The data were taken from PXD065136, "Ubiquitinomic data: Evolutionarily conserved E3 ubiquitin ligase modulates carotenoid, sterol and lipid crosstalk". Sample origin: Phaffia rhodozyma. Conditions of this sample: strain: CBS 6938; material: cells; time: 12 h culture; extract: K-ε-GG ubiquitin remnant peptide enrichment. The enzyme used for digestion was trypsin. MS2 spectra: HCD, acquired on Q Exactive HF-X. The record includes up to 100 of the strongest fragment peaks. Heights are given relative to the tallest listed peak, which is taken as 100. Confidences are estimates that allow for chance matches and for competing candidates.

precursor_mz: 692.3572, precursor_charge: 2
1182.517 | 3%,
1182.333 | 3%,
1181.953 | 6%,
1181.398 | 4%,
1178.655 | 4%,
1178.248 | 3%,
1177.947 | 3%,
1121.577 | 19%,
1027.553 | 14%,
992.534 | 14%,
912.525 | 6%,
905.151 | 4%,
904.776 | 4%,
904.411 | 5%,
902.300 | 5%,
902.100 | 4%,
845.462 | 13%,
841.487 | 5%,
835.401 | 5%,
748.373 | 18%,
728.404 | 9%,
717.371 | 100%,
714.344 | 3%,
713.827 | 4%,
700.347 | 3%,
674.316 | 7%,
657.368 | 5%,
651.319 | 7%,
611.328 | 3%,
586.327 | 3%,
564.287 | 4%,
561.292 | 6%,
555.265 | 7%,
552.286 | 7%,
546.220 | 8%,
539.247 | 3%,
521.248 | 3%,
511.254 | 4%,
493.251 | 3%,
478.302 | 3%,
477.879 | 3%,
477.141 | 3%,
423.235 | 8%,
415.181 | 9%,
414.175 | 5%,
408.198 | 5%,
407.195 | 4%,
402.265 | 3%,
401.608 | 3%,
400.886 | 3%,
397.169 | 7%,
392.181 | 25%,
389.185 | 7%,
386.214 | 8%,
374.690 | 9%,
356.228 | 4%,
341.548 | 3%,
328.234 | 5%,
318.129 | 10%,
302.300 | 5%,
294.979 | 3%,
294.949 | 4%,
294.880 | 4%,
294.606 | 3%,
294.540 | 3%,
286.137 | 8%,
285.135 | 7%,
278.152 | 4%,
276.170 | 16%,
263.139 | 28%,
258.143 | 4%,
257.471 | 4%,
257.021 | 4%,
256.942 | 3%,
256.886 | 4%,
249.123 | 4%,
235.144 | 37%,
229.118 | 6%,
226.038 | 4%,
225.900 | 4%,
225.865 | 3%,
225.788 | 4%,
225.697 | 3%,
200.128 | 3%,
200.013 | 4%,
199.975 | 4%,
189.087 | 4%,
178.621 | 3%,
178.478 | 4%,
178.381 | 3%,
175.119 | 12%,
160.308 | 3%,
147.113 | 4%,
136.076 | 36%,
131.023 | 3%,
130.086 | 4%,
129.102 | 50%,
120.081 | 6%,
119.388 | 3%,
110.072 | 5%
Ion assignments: immonium F (120.08), immonium Y (136.08), y1 (175.12), internal-VE (229.12), a2 (235.14), b2 (263.14), y2 (276.17), b3 (392.18), y7^2 (423.24), a4 (511.25), y4 (521.25), b4 (539.25), y9-H2O^2 (552.29), y9^2 (561.29), y6-NH3 (700.35), y6 (717.37), y7 (845.46), y8 (992.53), y9 (1121.58)
Peptide matches: {"YVEFKPVMNTR": "99%"}
Modified residues: none
Molecular formula: C63H98N16O17S
Monoisotopic mass: 1382.7017 Da
Intensity explained: 44%
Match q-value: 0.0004
Measured neutral mass: 1382.700 Da
Order not fixed by the main ion series: Y1-V2, P6-V7, M8-N9